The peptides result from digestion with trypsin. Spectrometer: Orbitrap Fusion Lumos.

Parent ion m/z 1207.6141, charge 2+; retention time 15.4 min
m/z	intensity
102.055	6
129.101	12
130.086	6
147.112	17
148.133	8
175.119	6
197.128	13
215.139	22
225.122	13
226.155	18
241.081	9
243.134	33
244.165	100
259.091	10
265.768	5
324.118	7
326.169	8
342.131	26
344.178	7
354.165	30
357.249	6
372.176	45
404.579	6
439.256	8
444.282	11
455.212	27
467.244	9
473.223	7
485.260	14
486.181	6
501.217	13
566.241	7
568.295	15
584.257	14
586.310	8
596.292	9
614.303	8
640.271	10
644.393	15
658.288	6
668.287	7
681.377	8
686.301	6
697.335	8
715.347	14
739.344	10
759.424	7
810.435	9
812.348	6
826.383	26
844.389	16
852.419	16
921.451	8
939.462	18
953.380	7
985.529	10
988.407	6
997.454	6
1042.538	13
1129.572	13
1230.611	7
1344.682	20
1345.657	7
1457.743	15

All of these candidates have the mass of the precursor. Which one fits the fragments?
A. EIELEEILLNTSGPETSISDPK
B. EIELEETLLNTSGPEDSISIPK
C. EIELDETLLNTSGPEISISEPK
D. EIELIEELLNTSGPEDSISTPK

B
Matched b and y fragment ions: 6 for A, 16 for B, 5 for C and 5 for D.

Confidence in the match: very high, 98%
Matched peaks:
  102.055 a1
  129.101 y1-H2O
  130.086 y1-NH3
  147.112 y1
  215.139 a2
  225.122 b2-H2O
  226.155 y2-H2O
  241.081 int EE-H2O
  243.134 b2
  244.165 y2
  259.091 int EE
  324.118 int PED-H2O
  342.131 int PED
  344.178 a3
  354.165 b3-H2O
  357.249 y3
  372.176 b3
  444.282 y4
  467.244 b4-H2O
  473.223 int LEET
  485.260 b4
  501.217 int ELEE
  586.310 a5
  596.292 b5-H2O
  614.303 b5
  644.393 y6
  759.424 y7
  826.383 b7-H2O
  844.389 b7
  939.462 b8-H2O
  985.529 y9
  1042.538 y10
  1129.572 y11
  1230.611 y12
  1457.743 y14